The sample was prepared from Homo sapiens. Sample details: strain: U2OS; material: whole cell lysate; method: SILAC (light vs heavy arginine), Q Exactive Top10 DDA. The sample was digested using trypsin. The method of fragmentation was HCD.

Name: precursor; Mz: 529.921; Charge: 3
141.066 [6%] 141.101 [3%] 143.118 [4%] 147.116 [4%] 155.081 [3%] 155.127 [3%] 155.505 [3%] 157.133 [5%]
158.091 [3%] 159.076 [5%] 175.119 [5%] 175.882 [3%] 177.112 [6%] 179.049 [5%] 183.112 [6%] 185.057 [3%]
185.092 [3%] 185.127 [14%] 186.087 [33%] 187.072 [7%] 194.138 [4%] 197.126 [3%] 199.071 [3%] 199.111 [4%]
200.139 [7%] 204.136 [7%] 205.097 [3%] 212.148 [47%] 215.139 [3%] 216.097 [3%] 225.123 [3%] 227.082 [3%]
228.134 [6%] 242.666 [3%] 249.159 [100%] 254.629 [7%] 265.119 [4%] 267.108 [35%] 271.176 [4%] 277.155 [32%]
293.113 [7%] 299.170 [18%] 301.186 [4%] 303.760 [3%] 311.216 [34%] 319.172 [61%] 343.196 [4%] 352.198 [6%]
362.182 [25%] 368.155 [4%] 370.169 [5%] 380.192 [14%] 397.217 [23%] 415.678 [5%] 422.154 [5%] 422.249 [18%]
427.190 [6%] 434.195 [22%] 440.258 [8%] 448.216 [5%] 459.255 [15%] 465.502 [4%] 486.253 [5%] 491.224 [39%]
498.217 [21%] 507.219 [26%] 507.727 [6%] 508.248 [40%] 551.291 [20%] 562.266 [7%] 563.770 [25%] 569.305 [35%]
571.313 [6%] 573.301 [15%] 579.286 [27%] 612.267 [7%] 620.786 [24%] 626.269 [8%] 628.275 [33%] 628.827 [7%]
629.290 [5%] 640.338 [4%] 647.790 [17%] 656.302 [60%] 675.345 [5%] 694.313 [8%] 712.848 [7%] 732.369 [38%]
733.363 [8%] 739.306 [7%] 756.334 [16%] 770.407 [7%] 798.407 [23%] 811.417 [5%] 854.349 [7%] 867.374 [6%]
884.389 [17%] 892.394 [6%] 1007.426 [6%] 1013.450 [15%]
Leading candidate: YLANIEQQHGN[+0.9840]SGR
Confidence in the match: 99%
Competing matches: none found
Mods: deamidation on N11; Formula: C66H102N22O24; Cleavages seen: 12 of 13; From protein: Nuclear pore complex protein Nup50 (NUP50, Q9UKX7); Taxon: Homo sapiens; Observed mass: 1586.741 Da; Stretches of unproven order: S12-G13
Assigned peaks:
internal-LA-CO: 157.133
y1-NH3: 158.091
y1: 175.119
internal-LA: 185.127
internal-AN: 186.087
internal-NI-CO: 200.139
internal-NI: 228.134
a2: 249.159
b2: 277.155
internal-LAN: 299.170
y3: 319.172
y4: 434.195
y5: 491.224
y9-H2O++: 498.217
y9++: 507.219
y10++: 563.770
y11-NH3++: 612.267
y11++: 620.786
y6: 628.275
y12-NH3++: 647.790
y12++: 656.302
y13++: 712.848
y7-NH3: 739.306
y7: 756.334
y8-NH3: 867.374
y8: 884.389
y9: 1013.450